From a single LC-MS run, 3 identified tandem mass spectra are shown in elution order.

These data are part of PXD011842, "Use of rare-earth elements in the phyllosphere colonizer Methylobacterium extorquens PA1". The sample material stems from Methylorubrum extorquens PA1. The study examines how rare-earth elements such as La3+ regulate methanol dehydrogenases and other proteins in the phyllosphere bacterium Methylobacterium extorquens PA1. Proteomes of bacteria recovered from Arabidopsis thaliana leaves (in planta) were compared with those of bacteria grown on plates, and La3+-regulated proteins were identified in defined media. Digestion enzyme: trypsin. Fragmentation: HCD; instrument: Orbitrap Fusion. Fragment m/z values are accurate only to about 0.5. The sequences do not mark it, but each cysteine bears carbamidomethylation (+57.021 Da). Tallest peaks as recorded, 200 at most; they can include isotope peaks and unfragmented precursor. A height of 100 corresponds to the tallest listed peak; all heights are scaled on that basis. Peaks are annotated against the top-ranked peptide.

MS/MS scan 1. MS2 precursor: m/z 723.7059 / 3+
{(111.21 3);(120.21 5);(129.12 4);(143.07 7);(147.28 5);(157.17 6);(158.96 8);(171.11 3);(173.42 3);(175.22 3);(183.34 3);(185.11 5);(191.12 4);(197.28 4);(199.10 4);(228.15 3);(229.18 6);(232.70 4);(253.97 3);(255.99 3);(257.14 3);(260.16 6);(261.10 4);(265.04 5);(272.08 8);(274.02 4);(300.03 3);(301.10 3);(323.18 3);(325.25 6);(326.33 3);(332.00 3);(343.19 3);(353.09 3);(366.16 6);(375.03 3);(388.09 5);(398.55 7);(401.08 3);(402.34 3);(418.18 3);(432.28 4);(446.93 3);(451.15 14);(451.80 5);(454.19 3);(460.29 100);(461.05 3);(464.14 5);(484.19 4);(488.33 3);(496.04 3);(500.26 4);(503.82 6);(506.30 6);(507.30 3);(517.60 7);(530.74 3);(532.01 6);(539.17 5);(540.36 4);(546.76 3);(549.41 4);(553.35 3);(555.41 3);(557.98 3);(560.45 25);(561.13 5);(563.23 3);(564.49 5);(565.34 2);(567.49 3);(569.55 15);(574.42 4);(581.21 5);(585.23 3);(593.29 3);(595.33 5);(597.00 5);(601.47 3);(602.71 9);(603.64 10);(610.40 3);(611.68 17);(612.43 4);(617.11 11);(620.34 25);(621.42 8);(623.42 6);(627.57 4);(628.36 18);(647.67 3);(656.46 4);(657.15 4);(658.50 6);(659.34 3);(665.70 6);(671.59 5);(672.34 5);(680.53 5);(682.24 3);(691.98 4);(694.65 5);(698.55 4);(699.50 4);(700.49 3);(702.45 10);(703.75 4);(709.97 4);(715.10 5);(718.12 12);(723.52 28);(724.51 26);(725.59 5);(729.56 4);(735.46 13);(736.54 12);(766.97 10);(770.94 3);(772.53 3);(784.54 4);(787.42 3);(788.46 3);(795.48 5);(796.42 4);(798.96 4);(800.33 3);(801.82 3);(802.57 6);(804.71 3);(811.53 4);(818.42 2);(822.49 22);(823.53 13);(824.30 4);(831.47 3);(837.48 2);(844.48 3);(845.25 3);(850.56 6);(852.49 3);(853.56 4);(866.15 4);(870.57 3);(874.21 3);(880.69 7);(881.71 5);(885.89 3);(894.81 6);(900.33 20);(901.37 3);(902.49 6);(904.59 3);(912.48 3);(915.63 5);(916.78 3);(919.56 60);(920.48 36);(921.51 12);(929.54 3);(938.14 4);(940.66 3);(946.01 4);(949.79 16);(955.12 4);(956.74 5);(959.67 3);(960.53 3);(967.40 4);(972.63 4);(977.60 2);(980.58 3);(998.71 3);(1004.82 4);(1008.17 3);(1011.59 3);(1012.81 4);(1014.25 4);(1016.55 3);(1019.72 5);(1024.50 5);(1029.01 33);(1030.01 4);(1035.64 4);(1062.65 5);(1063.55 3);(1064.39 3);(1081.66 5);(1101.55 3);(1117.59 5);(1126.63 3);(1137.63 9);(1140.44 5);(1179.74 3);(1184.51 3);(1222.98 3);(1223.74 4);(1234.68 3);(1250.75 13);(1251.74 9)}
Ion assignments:
175.22	y1
620.34	y6
735.46	y7
822.49	y8
919.56	y9
460.29	y9^2
1137.63	b12
569.55	b12^2
1250.75	b13
560.45	b12-18^2
617.11	b13-18^2
621.42	y6+i
823.53	y8+i
920.48	y9+i
1251.74	b13+i
Match: VGTVGNRPGELGLPSDGGPAYR (confident)
Chemical formula: C93H149N29O31 | Protein: Uncharacterized protein (TK0001_2736, A0A2N9APT3)

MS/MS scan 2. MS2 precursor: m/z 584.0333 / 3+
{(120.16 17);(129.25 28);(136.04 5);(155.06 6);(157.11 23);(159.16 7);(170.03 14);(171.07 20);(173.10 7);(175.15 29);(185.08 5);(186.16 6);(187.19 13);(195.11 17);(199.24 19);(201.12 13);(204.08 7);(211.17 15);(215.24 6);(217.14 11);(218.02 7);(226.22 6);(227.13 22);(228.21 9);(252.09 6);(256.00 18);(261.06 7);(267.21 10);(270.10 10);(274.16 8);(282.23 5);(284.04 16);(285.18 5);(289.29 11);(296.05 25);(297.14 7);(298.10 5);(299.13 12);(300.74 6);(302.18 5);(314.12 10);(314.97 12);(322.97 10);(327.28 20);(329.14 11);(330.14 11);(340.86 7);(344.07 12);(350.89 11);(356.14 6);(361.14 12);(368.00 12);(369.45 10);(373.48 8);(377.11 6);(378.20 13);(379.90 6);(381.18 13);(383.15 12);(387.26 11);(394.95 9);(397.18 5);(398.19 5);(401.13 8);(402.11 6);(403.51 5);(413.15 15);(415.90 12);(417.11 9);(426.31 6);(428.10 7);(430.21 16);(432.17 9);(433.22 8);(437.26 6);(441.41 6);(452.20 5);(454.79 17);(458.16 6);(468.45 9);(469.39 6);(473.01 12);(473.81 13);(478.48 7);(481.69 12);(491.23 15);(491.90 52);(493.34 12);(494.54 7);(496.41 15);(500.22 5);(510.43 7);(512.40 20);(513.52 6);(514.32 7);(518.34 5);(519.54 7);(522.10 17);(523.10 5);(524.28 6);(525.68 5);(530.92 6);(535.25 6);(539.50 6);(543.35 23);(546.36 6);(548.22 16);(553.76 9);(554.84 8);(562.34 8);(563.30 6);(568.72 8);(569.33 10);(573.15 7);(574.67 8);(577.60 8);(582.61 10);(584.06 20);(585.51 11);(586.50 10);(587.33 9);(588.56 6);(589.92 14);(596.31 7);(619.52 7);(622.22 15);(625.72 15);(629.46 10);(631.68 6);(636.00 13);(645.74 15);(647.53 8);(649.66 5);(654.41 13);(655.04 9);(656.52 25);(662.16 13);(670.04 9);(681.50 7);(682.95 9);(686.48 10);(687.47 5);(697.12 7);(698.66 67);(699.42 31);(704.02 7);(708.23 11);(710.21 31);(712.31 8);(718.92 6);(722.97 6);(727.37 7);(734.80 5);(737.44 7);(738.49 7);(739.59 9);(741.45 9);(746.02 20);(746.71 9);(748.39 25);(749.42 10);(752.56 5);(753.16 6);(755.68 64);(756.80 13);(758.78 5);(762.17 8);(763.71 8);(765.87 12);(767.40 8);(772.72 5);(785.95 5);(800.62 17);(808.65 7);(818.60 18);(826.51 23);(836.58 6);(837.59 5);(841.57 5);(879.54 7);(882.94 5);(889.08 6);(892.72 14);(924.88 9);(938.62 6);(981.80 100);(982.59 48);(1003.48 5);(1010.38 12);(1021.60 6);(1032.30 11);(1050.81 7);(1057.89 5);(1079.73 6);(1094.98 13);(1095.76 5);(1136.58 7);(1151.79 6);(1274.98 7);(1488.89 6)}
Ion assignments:
981.80	y10
548.22	y11^2
655.04	y13^2
698.66	y14^2
748.39	y15^2
157.11	b2
543.35	b6
656.52	b7
569.33	y6-17
Match: VGVVSTLLPGLKPATVAK (probable)
Chemical formula: C81H144N20O22

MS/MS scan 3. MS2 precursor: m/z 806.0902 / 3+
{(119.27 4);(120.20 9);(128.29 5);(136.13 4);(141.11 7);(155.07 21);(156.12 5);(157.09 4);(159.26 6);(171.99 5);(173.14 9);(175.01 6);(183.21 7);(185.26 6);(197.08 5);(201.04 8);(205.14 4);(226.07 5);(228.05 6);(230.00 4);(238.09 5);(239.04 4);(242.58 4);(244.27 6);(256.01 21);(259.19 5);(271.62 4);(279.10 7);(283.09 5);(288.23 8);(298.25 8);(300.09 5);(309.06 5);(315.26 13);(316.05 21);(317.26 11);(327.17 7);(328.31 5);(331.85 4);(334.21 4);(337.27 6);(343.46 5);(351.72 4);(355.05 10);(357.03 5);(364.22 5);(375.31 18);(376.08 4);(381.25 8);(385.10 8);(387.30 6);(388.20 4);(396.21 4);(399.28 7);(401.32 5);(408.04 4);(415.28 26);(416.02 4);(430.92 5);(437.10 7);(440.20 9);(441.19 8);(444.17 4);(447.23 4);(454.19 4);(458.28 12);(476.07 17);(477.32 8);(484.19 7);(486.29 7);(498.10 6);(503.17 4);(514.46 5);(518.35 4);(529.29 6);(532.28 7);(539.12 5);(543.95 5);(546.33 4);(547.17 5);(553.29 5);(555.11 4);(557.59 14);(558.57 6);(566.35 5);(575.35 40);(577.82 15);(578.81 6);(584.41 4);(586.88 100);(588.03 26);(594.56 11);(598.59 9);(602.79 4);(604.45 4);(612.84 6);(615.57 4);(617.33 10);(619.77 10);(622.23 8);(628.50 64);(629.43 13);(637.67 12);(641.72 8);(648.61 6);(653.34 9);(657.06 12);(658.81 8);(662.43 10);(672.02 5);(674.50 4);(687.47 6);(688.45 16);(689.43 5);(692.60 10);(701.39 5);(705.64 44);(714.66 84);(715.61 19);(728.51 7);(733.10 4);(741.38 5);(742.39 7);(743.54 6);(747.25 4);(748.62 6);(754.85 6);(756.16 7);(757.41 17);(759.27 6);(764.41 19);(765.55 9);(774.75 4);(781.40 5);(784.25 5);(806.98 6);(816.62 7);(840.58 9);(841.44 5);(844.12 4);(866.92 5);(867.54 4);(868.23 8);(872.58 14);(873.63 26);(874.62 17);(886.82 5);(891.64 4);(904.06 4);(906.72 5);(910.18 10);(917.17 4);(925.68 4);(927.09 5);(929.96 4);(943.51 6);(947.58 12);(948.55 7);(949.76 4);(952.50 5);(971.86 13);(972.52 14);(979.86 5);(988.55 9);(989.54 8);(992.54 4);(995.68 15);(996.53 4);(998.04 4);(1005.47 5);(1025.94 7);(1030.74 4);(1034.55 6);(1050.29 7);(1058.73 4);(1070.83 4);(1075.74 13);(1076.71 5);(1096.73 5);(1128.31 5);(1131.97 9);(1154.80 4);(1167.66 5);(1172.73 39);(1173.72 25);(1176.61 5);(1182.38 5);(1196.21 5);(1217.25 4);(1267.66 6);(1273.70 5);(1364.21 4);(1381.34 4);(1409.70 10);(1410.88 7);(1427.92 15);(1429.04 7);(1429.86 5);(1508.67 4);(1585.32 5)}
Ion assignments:
288.23	y2
375.31	y3
688.45	y6
816.62	y7
873.63	y8
988.55	y9
1075.74	y10
1172.73	y11
586.88	y11^2
1273.70	y12
637.67	y12^2
1427.92	y14
714.66	y14^2
458.28	y4-18
628.50	y12-18^2
657.06	y13-18^2
183.21	b2-18
662.43	b14-18^2
173.14	a2
244.27	a3
315.26	a4
575.35	b6 or y5
705.64	y14-18^2 or b15-18^2
120.20	Imm-F
689.43	y6+i
874.62	y8+i
1076.71	y10+i
1173.72	y11+i
1429.04	y14+i
Match: VTAATMPAFVPGTPSDGQLVTSLR (confident)
Chemical formula: C106H174N28O34S